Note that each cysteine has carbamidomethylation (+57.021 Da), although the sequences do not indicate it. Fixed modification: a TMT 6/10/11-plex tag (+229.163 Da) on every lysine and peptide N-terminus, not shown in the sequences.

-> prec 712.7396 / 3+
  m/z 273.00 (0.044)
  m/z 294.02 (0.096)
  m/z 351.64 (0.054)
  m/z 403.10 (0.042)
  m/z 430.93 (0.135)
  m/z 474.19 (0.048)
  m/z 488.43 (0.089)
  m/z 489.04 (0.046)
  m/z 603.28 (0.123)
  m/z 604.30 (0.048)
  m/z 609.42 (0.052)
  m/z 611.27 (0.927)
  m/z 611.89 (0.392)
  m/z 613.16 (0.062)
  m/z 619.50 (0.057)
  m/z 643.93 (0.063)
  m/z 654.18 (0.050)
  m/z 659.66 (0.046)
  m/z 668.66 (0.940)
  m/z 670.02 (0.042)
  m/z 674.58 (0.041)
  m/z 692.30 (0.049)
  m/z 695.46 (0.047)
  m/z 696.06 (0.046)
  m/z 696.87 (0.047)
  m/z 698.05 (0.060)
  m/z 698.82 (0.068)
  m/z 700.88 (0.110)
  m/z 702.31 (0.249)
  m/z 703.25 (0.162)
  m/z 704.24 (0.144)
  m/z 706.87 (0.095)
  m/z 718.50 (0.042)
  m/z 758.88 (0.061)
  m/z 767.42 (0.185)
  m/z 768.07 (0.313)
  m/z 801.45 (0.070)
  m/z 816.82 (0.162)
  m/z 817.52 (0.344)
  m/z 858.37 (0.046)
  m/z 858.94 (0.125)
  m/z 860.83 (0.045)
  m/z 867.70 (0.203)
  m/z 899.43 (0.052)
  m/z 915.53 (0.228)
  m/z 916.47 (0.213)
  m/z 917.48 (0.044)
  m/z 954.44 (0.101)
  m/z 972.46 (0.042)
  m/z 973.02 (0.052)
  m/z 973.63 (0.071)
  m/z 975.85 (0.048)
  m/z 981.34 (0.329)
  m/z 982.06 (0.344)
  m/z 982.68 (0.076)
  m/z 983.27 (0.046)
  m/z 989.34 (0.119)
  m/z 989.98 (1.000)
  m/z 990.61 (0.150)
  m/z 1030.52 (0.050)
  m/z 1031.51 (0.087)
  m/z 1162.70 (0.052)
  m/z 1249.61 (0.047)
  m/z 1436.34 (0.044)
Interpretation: KLGMSMDNVVVTLDR - very high, 99%
Formula: C86[13C]8H164N22[15N]2O27S2
Calculated mass: 2135.1848 Da
Matched intensity: 44%
Bond coverage: 10 of 14
Protein's organism: Escherichia coli
Order not fixed by the main ion series: L2-S5, L13-D14
Assignments: 273.00 -> y2-NH3, 294.02 -> b1 2+, 351.64 -> y6 2+, 403.10 -> y3, 488.43 -> b5 2+, 603.28 -> y5, 604.30 -> y5 M+1, 611.27 -> b7 2+, 668.66 -> b8 2+, 702.31 -> y6, 706.87 -> p-H2O 3+, 767.42 -> b10 2+, 801.45 -> y7, 816.82 -> b11 2+, 858.94 -> b12-NH3 2+ or b12-H2O 2+, 867.70 -> b12 2+, 915.53 -> y8, 981.34 -> b14 2+, 1030.52 -> y9

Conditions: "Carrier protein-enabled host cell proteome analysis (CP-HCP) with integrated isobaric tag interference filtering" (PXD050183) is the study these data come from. Source organism: Escherichia coli. The sample: strain: DH5-alpha; material: cell lysate digest; medium: LB broth. Protease used: trypsin. Note that the data were acquired on Orbitrap Fusion with CID fragmentation. Fragment tolerance: 0.5 m/z.